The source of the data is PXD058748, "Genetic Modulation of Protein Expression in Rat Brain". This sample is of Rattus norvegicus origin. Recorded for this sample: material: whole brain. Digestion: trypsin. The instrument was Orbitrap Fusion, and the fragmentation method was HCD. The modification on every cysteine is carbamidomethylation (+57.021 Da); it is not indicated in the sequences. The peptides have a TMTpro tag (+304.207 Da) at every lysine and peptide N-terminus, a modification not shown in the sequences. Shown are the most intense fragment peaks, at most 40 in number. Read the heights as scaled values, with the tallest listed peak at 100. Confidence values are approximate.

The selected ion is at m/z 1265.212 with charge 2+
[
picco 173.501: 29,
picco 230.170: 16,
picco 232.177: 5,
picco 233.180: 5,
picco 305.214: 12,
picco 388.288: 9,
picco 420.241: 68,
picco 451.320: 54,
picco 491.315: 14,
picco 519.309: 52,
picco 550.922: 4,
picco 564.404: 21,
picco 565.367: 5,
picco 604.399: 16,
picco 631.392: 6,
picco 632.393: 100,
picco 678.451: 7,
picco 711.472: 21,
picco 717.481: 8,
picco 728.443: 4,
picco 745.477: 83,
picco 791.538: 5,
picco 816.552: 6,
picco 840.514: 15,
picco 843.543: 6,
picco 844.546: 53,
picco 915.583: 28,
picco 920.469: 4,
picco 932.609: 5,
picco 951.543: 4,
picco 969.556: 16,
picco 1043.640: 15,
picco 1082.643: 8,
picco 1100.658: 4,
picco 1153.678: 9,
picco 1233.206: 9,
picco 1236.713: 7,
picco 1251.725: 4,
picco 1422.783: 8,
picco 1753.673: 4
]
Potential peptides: {"DVLLVAQGEM[Oxidation]ALEEFLK": "high"}
Formula: C102[13C]14H191N21[15N]4O34S | Share of listed intensity explained: 84% | Bond coverage: 15 of 16 | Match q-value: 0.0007 | Precursor neutral mass: 2528.409 Da | Order taken from the database: E9-M10
Fragment assignments:
tag ion: 305.214
b1+: 420.241
y1+: 451.320
a2+: 491.315
b2+: 519.309
y2+: 564.404
a3+: 604.399
b3+: 632.393
y3+: 711.472
a4+: 717.481
b4+: 745.477
a5+: 816.552
y4+: 840.514
b5+: 844.546
b6+: 915.583
y5-H2O+: 951.543
y5+: 969.556
b7+: 1043.640
y6+: 1082.643
b8+: 1100.658
y7+: 1153.678
precursor-CH4SO++: 1233.206
y8-CH4SO+: 1236.713
y10-CH4SO+: 1422.783